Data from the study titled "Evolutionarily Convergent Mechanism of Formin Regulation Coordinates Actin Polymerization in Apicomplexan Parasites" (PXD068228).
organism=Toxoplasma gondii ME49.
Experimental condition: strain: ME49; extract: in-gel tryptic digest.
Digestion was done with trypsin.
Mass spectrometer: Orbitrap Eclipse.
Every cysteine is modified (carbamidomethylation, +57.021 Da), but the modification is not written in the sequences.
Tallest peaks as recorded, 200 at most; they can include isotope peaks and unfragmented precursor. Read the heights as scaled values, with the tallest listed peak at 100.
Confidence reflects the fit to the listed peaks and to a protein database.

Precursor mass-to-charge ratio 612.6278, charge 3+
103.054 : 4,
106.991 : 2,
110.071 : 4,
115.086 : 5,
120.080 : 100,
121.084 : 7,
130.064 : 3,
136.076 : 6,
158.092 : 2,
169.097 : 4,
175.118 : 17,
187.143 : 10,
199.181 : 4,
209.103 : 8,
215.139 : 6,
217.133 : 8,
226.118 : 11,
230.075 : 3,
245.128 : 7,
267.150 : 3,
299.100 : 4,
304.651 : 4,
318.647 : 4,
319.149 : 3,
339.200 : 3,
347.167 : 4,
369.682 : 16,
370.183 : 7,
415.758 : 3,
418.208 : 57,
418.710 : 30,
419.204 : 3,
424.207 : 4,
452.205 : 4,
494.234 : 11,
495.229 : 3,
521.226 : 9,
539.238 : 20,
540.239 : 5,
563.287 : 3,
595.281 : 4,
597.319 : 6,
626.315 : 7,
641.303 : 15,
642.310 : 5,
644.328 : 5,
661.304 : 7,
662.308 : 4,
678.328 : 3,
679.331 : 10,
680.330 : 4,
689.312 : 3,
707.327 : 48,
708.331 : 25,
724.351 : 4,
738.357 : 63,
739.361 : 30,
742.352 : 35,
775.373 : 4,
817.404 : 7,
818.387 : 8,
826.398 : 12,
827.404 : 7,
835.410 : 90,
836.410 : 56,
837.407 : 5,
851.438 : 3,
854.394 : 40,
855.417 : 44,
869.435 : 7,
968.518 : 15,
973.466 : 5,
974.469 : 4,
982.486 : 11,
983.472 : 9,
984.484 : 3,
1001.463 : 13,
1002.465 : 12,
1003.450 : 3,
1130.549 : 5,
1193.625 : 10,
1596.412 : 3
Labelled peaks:
| m/z | ion |
|---|---|
| 110.07 | imm(H) |
| 120.08 | imm(F) |
| 121.08 | imm(F) iso1 |
| 158.09 | y1-NH3 |
| 169.10 | int PA |
| 175.12 | y1 |
| 209.10 | b2 |
| 217.13 | int FP-CO |
| 245.13 | int FP |
| 318.65 | b6++ |
| 319.15 | b6++ iso1 |
| 347.17 | y3 |
| 369.68 | y6++ |
| 370.18 | y6++ iso1 |
| 418.21 | y7++ |
| 418.71 | y7++ iso1 |
| 424.21 | a4 |
| 452.21 | b4 |
| 494.23 | y4 |
| 521.23 | b5-H2O |
| 539.24 | b5 |
| 540.24 | b5 iso1 |
| 641.30 | y5 |
| 642.31 | y5 iso1 |
| 679.33 | a7 |
| 680.33 | a7 iso1 |
| 689.31 | b7-H2O |
| 707.33 | b7 |
| 708.33 | b7 iso1 |
| 738.36 | y6 |
| 739.36 | y6 iso1 |
| 817.40 | y7-H2O |
| 818.39 | y7-NH3 |
| 826.40 | a8 |
| 827.40 | a8 iso1 |
| 835.41 | y7 |
| 836.41 | y7 iso1 |
| 837.41 | y7 iso2 |
| 854.39 | b8 |
| 973.47 | a9 |
| 974.47 | a9 iso1 |
| 982.49 | y8 |
| 1001.46 | b9 |
| 1002.47 | b9 iso1 |
Matches:
1. HAGWSPAFFPPFFGDR - 99%
Chemical formula: C91H114N22O20 | Theoretical neutral mass: 1834.8580 Da | Precursor error: +2.0 ppm | Explained intensity: 75% | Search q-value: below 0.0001 | Neutral mass: 1834.862 Da | Residues the ladder does not order: H1-A2, G3-W4, G14-D15
Likely also present: TLDNSLPQLLEYQFR (3+, m/z 612.99): b2 215.14, b6 644.33, y5 742.35, b8 869.44, y7 968.52, y9 1193.63